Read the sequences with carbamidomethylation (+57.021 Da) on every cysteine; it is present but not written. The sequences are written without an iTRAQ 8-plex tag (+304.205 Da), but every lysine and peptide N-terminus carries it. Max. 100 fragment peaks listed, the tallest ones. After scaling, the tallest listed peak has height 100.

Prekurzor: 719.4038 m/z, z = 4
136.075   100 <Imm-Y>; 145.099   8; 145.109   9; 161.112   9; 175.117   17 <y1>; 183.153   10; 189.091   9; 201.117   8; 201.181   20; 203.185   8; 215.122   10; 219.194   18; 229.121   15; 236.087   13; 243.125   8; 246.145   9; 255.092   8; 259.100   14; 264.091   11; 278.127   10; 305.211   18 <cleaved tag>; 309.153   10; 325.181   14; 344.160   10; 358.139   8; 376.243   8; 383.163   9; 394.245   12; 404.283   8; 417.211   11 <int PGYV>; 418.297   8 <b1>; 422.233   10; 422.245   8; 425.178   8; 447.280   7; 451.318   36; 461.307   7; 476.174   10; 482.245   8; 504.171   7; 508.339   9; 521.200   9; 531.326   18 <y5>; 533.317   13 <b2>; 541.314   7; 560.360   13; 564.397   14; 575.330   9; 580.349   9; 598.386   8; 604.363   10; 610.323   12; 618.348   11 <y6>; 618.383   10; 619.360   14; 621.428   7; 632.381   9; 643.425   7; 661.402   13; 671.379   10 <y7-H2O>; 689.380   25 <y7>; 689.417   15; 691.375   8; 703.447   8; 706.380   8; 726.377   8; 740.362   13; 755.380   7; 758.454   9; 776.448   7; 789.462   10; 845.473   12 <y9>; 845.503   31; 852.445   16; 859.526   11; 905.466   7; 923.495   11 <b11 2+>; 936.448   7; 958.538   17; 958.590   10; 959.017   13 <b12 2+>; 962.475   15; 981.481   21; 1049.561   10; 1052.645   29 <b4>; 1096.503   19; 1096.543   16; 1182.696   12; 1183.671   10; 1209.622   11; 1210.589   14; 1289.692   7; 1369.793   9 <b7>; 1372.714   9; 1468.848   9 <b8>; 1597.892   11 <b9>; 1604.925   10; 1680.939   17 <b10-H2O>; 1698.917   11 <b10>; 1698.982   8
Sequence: LDSKPGYVETFAIGVASAATLR
Probability: 99%
Modifications: only the fixed ones
Formula: C116[13C]14H212N32[15N]2O38
Calculated mass: 2873.6112 Da
Precursor error: -8.7 ppm
Intensity explained: 28%
Backbone bonds with an ion: 14 of 21
Protein match: Uncharacterized protein (Ahy_A08g040527, A0A445BZU2)
Organism: Arachis hypogaea
Precursor neutral mass: 2873.586 Da
Stretches of unproven order: S3-K4, P5-Y7, G14-V15, A18-L21

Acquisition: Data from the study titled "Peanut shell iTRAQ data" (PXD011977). The sample material stems from Arachis hypogaea. Proteins were cut into peptides with trypsin. Data acquired on TripleTOF 5600.